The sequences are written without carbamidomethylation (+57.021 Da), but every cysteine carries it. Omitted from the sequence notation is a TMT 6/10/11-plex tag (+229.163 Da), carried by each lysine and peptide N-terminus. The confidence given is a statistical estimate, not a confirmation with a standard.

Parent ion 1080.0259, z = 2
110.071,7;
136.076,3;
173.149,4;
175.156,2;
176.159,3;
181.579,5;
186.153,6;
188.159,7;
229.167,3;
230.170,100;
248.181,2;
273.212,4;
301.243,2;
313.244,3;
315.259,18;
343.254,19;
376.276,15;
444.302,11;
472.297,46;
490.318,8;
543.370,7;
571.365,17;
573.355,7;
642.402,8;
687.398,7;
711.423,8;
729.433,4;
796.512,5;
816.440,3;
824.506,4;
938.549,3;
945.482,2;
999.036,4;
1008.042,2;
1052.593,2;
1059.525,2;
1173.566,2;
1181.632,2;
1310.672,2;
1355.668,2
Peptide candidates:
* IEVAS[Phospho]LNNEENM[Oxidation]NK (99%)
PTMs: phosphorylation on S5 and oxidation on M12
Monoisotopic mass: 2158.0383 Da
Precursor mass error: -0.5 ppm
Cleavages seen: 6 of 13
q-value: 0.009
Source protein: Eukaryotic translation initiation factor 2-alpha kinase PK4 (PK4, C6KTB8)
Organism: Plasmodium falciparum
Neutral mass: 2158.037 Da
Order not shown by the fragments: S5-M12
Fragment matches:
intact tag: 230.170
a1: 315.259
b1: 343.254
y1: 376.276
a2: 444.302
b2: 472.297
y2: 490.318
a3: 543.370
b3: 571.365
y3-CH4SO: 573.355
b4: 642.402
y4-CH4SO: 687.398
b5-H3PO4: 711.423
y5-CH4SO: 816.440
b6-H3PO4: 824.506
b7-H3PO4: 938.549
y6-CH4SO: 945.482
b8-H3PO4: 1052.593
y7-CH4SO: 1059.525
y8-CH4SO: 1173.566
b9-H3PO4: 1181.632
b10-H3PO4: 1310.672

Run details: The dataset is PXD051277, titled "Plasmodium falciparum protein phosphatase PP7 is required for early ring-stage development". Species: Plasmodium falciparum 3D7. Digestion protease: trypsin. Data were collected with HCD fragmentation on Orbitrap Eclipse.